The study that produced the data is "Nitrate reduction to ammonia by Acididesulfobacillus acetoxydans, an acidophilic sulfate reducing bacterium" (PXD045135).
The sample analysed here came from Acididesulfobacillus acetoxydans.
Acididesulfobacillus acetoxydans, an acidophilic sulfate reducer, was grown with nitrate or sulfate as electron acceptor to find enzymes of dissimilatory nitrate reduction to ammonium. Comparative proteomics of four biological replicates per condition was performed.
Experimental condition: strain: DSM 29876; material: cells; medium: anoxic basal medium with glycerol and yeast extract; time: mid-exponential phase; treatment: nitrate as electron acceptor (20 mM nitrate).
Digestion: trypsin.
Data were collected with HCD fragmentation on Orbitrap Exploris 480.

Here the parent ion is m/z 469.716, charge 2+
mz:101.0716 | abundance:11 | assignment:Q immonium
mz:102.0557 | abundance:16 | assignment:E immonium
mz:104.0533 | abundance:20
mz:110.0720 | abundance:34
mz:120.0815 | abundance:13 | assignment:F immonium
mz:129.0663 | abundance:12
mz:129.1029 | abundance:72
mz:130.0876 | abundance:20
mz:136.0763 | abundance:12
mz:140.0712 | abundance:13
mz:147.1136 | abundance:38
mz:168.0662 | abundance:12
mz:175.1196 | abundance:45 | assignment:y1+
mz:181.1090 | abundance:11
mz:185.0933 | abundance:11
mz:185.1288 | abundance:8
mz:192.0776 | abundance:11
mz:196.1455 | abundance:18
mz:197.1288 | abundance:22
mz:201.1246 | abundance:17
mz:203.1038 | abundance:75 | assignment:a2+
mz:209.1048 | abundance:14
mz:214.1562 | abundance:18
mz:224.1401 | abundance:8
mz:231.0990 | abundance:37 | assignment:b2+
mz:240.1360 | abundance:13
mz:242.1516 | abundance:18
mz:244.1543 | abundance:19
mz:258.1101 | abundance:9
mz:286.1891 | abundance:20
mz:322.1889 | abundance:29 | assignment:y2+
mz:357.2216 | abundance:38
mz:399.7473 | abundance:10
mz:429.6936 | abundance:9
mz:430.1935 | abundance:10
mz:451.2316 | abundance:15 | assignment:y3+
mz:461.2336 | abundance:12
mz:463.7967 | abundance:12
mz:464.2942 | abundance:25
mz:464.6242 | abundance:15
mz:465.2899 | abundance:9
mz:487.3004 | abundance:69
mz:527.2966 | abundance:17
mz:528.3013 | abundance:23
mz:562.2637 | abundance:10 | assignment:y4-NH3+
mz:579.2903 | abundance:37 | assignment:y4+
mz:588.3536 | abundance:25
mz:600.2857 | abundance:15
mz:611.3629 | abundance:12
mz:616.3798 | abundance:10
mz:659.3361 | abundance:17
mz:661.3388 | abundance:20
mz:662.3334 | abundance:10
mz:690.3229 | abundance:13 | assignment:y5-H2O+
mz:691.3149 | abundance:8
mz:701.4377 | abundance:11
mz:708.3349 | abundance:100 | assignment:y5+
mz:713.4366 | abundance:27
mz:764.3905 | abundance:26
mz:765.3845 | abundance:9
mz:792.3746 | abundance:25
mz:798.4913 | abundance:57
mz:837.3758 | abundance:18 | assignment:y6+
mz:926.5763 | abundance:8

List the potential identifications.
1. TEEQEFR - 99%
Probable second peptide in the scan: QILQKPLTPSKR, charge 3, m/z 470.29; its peaks: 242.15 b2+, 487.30 y4+, 701.44 y6+, 798.49 y7+, 926.58 y8+